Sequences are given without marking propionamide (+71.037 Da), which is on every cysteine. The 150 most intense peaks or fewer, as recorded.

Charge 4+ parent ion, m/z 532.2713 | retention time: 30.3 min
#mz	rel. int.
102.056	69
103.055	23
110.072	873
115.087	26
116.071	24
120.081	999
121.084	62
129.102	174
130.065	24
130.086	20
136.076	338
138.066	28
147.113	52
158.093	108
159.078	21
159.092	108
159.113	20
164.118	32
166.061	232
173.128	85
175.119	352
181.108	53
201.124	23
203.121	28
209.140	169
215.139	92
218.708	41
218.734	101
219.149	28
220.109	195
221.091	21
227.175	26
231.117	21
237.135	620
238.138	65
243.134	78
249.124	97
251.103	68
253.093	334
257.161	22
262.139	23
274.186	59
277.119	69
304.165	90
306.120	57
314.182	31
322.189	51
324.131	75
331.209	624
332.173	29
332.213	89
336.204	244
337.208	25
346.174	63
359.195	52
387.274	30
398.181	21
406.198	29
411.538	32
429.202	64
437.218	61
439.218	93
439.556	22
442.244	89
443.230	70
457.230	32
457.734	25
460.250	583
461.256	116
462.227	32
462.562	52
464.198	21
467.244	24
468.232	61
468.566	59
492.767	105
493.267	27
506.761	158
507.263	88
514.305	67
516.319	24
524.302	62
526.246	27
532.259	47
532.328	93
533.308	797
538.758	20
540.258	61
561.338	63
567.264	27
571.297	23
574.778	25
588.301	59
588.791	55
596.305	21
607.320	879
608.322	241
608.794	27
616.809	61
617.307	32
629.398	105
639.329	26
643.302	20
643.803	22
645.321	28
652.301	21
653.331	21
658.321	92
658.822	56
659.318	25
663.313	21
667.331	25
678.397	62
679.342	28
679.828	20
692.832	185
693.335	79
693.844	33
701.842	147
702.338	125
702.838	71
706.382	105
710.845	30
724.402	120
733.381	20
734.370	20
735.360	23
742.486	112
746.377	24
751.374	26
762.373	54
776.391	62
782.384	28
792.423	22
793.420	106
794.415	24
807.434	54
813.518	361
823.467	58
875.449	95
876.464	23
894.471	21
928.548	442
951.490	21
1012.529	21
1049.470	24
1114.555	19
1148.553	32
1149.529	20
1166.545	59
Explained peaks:
- 120.08: Imm-F
- 607.32: y5
- 110.07: Imm-H
- 331.21: y3
- 237.14: b2
- 460.25: y4
- 175.12: y1
- 136.08: Imm-Y
- 336.20: b3
- 608.32: y5 iso1
- 209.14: a2
- 506.76: b9^2+
- 701.84: b13-H2O^2+
- 702.34: b13-H2O^2+ iso1
- 461.26: y4 iso1
- 158.09: y1-NH3
- 793.42: y7
- 706.38: y6
- 249.12: int. FE-CO
- 875.45: b8
- 658.32: b12-H2O^2+
- 304.17: y5^2+
- 442.24: y4-H2O
- 332.21: y3 iso1
- 507.26: b9^2+ iso1
- 702.84: b13-H2O^2+ iso2
- 443.23: y4-NH3
- 277.12: int. FE
- 102.06: Imm-E
- 238.14: b2 iso1
- 346.17: b6^2+
- 121.08: Imm-F iso1
- 776.39: y7-NH3
- 616.81: b11^2+
- 274.19: y2
- 658.82: b12-H2O^2+ iso1
- 762.37: b7
- 322.19: int. HAL
- 411.54: b11^3+
- 617.31: b11^2+ iso1
- 314.18: y3-NH3
- 710.85: b13^2+
- 751.37: b14-H2O^2+
- 667.33: b12^2+
- 337.21: b3 iso1
- 659.32: b12-H2O^2+ iso2
- 467.24: b4
- 876.46: y8-H2O
- 257.16: y2-NH3
- 951.49: y9
- 894.47: y8
- 231.12: b6^3+
- 159.08: int. GT
- 221.09: int. YG
- 1114.56: y10
Best candidate: VHVMSHALHYGTSVFEGVR
Confidence: 99%
PTMs: none | Chemical formula: C95H144N28O26S | Theoretical neutral mass: 2125.0527 Da | Explained intensity: 57% | Bond coverage: 16 of 18 | Observed mass: 2125.056 Da | Order not fixed by the main ion series: V1-H2, S5-H6

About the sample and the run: Proteins were digested with trypsin. Which instrument? Q Exactive.